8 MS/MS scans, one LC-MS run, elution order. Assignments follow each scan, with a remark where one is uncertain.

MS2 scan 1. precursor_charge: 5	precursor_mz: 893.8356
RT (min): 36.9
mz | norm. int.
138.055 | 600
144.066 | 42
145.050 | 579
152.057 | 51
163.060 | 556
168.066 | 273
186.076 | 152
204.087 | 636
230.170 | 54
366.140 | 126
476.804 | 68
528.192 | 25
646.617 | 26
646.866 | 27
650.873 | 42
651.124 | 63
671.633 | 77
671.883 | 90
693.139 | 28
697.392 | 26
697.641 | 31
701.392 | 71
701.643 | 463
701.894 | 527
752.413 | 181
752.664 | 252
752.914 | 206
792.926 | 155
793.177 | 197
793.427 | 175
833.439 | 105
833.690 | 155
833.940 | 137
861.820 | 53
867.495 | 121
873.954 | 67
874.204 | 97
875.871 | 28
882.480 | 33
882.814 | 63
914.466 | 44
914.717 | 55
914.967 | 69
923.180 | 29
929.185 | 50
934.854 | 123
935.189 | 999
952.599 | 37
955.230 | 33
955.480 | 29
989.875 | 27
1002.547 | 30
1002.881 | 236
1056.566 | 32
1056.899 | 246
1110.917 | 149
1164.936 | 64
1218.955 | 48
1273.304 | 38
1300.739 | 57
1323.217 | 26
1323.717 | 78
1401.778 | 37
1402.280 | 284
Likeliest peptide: none found

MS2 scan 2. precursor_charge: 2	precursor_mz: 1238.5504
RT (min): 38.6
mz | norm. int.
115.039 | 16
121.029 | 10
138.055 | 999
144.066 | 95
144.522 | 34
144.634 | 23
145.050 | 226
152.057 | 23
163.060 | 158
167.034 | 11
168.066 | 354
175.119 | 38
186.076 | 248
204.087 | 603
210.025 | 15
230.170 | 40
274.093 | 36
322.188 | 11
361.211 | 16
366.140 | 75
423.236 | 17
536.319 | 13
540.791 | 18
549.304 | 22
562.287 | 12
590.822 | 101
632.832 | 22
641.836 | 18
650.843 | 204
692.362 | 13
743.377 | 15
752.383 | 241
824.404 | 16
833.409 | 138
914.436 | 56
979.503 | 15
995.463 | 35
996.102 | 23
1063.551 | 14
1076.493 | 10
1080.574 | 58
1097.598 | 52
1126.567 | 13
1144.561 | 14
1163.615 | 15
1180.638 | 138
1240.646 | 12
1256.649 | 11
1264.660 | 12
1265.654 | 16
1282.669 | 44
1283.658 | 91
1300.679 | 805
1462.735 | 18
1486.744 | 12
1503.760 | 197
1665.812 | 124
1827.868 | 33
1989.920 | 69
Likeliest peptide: [TMT6plex]-MSNITFR carrying about 1378 Da of N-glycan of unsettled composition
Probability: 0.90
Also possible: none in contention
Matched peaks:
138.055 → oxonium HexNAc fragment
144.066 → oxonium HexNAc fragment
168.066 → oxonium HexNAc-2H2O
175.119 → y1
186.076 → oxonium HexNAc-H2O
204.087 → oxonium HexNAc
230.170 → tag ion
322.188 → y2
361.211 → b1
366.140 → oxonium HexHexNAc
423.236 → y3
536.319 → y4
549.304 → Y0(2+)
562.287 → b3
650.843 → Y1(2+)
752.383 → Y2(2+)
833.409 → Y3(2+)
914.436 → Y4(2+)
995.463 → Y5(2+)
1097.598 → Y0
1300.679 → Y1
1503.760 → Y2
1665.812 → Y3
1827.868 → Y4
1989.920 → Y5

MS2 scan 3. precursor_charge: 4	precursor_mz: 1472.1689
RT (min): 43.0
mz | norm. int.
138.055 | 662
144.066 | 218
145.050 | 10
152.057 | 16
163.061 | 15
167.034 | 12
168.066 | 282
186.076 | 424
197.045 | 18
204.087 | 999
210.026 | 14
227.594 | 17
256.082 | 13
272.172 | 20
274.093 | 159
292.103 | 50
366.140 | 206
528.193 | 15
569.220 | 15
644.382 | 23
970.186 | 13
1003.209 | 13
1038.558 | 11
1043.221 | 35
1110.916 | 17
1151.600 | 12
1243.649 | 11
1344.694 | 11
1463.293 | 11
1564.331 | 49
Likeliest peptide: no confident match

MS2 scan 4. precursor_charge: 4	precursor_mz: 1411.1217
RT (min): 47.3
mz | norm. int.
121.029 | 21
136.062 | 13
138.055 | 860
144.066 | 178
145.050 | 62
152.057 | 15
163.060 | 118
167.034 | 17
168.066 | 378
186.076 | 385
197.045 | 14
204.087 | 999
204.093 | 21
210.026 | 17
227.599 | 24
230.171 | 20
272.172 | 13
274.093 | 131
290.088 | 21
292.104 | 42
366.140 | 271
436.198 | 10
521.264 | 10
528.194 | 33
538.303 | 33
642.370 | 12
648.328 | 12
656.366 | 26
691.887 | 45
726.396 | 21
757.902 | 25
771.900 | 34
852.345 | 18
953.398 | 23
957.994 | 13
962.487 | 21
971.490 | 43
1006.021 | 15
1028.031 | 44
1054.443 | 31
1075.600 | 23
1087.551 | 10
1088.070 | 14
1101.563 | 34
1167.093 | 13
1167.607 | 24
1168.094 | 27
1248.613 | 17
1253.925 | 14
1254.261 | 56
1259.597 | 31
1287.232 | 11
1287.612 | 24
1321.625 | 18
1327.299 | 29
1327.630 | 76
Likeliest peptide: [TMT6plex]-VC[Carbamidomethyl]NK[TMT6plex]DVHAC[Carbamidomethyl]PSSQIFMYNLTTC[Carbamidomethyl]QQTC[Carbamidomethyl]R, glycosylated (about 1865 Da of glycan, composition uncertain)
Probability: 0.90
Also possible: none in contention
Matched peaks:
138.055 → oxonium HexNAc fragment
144.066 → oxonium HexNAc fragment
168.066 → oxonium HexNAc-2H2O
186.076 → oxonium HexNAc-H2O
204.087 → oxonium HexNAc
230.171 → tag ion
366.140 → oxonium HexHexNAc
436.198 → y3
528.194 → oxonium Hex2HexNAc
538.303 → b5(2+)
656.366 → b7(2+)
691.887 → b8(2+)
771.900 → b9(2+)
852.345 → y6
953.398 → y7
962.487 → b13-18(2+)
971.490 → b13(2+)
1028.031 → b14(2+)
1054.443 → y8
1075.600 → b5
1101.563 → b15(2+)
1167.093 → b16(2+)
1248.613 → b17(2+)
1259.597 → Y0(3+)
1327.299 → Y1(3+)
1327.630 → Y1(3+) M+1

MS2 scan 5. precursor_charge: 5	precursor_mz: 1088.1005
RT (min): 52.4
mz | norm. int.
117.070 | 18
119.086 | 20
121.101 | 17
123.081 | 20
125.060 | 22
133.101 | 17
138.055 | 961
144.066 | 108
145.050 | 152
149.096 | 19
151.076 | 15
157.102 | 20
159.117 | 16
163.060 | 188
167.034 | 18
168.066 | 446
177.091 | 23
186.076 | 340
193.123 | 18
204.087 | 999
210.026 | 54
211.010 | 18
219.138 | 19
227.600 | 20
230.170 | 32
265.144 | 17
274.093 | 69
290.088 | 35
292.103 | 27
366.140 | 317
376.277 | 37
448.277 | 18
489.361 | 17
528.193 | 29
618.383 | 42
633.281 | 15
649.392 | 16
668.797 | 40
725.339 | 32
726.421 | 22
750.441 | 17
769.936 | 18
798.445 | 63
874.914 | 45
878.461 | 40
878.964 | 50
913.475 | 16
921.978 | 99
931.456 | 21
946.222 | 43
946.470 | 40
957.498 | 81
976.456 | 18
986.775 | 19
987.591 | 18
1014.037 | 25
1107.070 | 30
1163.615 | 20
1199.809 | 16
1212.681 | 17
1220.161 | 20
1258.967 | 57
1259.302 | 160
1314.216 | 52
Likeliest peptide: unknown

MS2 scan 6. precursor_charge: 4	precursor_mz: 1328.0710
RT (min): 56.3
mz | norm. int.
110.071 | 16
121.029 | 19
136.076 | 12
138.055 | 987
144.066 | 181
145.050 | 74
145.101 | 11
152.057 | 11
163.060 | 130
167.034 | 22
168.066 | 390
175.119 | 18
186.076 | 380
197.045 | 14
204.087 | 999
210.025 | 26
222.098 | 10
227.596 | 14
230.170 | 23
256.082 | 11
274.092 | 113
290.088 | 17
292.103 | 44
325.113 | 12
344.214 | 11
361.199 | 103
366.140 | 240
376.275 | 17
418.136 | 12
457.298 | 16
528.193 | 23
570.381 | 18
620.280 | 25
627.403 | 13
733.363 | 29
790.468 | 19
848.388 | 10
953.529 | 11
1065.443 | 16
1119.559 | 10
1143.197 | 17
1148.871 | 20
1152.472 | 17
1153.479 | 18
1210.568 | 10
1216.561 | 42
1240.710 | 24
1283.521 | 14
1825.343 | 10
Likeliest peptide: [TMT6plex]-NLLGYYNQSAGGSHTLQQMSGC[Carbamidomethyl]DLGSDWR plus an N-glycan near 1865 Da; its composition is open
Probability: 0.90
Also possible: none in contention
Matched peaks:
110.071 → Imm-H
136.076 → Imm-Y
138.055 → oxonium HexNAc fragment
144.066 → oxonium HexNAc fragment
168.066 → oxonium HexNAc-2H2O
175.119 → y1
186.076 → oxonium HexNAc-H2O
204.087 → oxonium HexNAc
230.170 → tag ion
344.214 → b1
361.199 → y2
366.140 → oxonium HexHexNAc
457.298 → b2
528.193 → oxonium Hex2HexNAc
570.381 → b3
620.280 → y5
627.403 → b4
733.363 → y6
790.468 → b5
848.388 → y7
953.529 → b6
1065.443 → y9
1148.871 → Y0(3+)
1152.472 → y10
1153.479 → y10 M+1
1216.561 → Y1(3+)
1283.521 → y11

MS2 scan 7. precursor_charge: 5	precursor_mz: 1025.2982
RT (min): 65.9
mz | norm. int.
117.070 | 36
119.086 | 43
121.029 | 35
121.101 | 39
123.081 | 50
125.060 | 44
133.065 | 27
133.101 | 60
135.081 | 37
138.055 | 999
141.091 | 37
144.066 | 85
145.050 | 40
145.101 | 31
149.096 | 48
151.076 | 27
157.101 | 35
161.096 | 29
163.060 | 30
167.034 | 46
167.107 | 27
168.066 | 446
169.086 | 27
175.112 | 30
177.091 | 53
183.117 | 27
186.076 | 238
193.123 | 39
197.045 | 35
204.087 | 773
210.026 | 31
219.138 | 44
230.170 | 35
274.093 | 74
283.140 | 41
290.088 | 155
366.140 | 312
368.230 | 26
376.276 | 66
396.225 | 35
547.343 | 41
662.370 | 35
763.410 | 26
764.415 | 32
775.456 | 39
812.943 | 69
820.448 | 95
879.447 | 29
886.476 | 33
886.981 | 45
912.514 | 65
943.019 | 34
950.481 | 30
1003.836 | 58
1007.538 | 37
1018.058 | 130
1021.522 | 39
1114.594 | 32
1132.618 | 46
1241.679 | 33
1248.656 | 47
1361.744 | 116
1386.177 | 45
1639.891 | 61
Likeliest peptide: no reliable match

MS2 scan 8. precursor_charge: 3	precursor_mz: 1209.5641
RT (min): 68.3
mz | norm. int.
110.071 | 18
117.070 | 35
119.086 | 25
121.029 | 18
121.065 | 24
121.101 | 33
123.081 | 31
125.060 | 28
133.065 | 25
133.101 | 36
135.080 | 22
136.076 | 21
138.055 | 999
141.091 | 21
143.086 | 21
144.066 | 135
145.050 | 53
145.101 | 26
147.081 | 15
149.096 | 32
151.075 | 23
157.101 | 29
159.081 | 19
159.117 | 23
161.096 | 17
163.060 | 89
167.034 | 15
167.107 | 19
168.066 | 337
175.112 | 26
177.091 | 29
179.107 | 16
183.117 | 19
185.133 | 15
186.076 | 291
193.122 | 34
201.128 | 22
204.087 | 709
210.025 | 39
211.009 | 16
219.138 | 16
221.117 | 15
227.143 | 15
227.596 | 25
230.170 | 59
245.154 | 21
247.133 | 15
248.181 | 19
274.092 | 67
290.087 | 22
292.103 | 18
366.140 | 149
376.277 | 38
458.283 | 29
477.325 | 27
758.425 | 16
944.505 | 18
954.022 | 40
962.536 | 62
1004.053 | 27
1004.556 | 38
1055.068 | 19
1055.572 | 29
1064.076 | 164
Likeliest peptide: unknown

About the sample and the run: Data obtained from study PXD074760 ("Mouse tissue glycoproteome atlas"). The sample under study is from Mus musculus. Conditions of this sample: strain: C57BL/6N; material: small intestine; extract: glycopeptide enriched (ZIC-HILIC); sex: 5 male and 5 female mice plus pooled reference in one TMT set. Enzymatic digestion was performed using trypsin. The instrument in this experiment was Orbitrap Exploris 240; ions were fragmented by HCD.